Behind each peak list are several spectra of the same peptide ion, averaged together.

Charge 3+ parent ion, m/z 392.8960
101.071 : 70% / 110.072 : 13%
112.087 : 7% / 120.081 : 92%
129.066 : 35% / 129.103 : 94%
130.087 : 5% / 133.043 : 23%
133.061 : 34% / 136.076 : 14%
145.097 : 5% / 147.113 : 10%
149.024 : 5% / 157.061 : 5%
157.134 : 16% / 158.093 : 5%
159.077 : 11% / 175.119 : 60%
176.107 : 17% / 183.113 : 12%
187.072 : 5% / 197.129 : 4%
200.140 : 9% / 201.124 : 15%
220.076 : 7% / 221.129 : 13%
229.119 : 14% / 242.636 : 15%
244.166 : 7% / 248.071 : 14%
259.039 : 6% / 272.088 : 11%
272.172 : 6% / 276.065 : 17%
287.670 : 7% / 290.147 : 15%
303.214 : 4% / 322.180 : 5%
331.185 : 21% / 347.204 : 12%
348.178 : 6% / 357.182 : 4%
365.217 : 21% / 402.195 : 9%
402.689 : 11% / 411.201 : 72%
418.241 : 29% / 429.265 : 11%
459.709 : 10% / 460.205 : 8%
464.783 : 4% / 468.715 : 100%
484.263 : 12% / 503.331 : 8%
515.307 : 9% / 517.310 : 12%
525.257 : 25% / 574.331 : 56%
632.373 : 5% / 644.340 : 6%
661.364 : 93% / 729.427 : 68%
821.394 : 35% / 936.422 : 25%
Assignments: 112.087 [R-NH3 immonium], 120.081 [F immonium], 158.093 [y1-NH3+], 175.119 [y1+], 221.129 [a2+], 303.214 [y2+], 365.217 [y6++], 429.265 [y7++], 464.783 [y8++], 503.331 [y4+], 515.307 [y9++], 632.373 [y5+], 729.427 [y6+]
Peptide: FTAKPETVKR (prob. 99%)
Molecular formula: C53H89N15O15
Calculated monoisotopic mass: 1175.6663 Da
Share of listed intensity explained: 22%
Bond coverage: 8 of 9
Protein match: Large ribosomal subunit protein uL13 (rplM, P0AA10)
Location: 4-13
Protein's organism: Escherichia coli

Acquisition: Material from Escherichia coli was analysed. The technique used to fragment the peptides was HCD.